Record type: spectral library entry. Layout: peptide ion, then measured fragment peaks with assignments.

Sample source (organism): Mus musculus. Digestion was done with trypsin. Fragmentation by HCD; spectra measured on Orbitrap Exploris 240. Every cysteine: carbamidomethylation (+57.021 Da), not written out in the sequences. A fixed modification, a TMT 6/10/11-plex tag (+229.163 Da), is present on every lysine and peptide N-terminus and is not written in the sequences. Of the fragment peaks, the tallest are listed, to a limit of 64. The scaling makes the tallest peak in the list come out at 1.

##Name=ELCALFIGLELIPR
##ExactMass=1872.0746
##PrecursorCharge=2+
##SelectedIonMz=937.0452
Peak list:
110.07,0.45
115.09,0.12
120.08,0.81 imm F
136.08,0.45
138.05,0.17
140.08,0.11
158.09,0.10 y1-NH3
159.09,0.13
175.12,0.31 y1
226.16,0.10
227.60,0.11
230.17,0.70 cleaved tag
248.18,0.26
255.14,0.38 y2-NH3
272.17,0.50 y2
278.11,0.15
286.14,0.17
300.16,0.13 internal-GLE
318.18,0.13 internal-FIG
331.22,0.56 a1
359.21,1.00 b1
376.28,0.13
385.26,0.10 y3
409.23,0.11
413.24,0.13 internal-IGLE
444.30,0.22 a2
449.17,0.11
472.30,0.39 b2
482.26,0.30
498.34,0.44 y4
538.81,0.10
541.32,0.09
567.31,0.15
604.33,0.28 a3
626.85,0.10
632.33,0.53 b3
657.55,0.10
675.37,0.16 a4
703.36,0.75 b4
737.96,0.10
797.49,0.35 y7
816.45,0.76 b5
834.42,0.10
910.57,0.24 y8
963.52,0.77 b6
1057.64,0.48 y9
1076.60,0.28 b7
1133.63,0.32 b8
1160.65,0.10
1170.73,0.22 y10
1241.76,0.31 y11
1246.71,0.13 b9
1375.75,0.15 b10
1376.75,0.15 b10 isotope
1383.76,0.11
1401.80,0.40 y12
1402.79,0.47 y12 isotope
1514.88,0.46 y13
1701.94,0.13
1714.96,0.20
1715.96,0.36
1716.96,0.47
1717.96,0.55
1718.96,0.75
Chance of being right: 99%

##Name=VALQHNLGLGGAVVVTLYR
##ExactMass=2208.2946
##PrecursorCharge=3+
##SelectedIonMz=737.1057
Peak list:
110.07,1.00 imm H
120.08,0.12
136.08,0.09 imm Y
159.09,0.03
175.12,0.15 y1
183.11,0.03 internal-VT-H2O
200.14,0.04 internal-NL-CO
201.12,0.04 internal-VT
228.13,0.05 internal-NL
230.17,0.21 cleaved tag
252.11,0.08 internal-HN
263.14,0.02
268.13,0.03
285.16,0.05 internal-NLG
301.24,0.03 a1
321.16,0.04 y2-NH3
329.24,0.05 b1
338.18,0.03 y2
367.23,0.03
375.74,0.05
376.28,0.13
389.74,0.25 b5^2
400.28,0.17 b2
424.25,0.07
432.77,0.13
433.30,0.05
438.25,0.03 b6-NH3^2
446.76,0.59 b6^2
473.33,0.03
480.79,0.08
485.36,0.03 a3
489.31,0.04
489.36,0.04
503.31,0.10 b7^2
509.31,0.03
513.36,0.27 b3
523.30,0.10 b8-NH3^2
526.83,0.04
530.39,0.08
531.82,0.20 b8^2
552.32,0.04 y4
557.32,0.03
583.38,0.02
613.42,0.07 a4
617.89,0.03
626.89,0.03
636.39,0.03
641.42,0.76 b4
645.38,0.04 b11^2
651.38,0.06 y5
680.90,0.03 b12^2
691.37,0.02
750.45,0.09 y6
778.48,0.06 b5
849.52,0.07 y7
913.51,0.04
920.56,0.03 y8
977.58,0.09 y9
1026.51,0.04
1034.60,0.32 y10
1147.68,0.09 y11
1204.70,0.35 y12
1317.79,0.11 y13
1431.83,0.05 y14
Chance of being right: 99%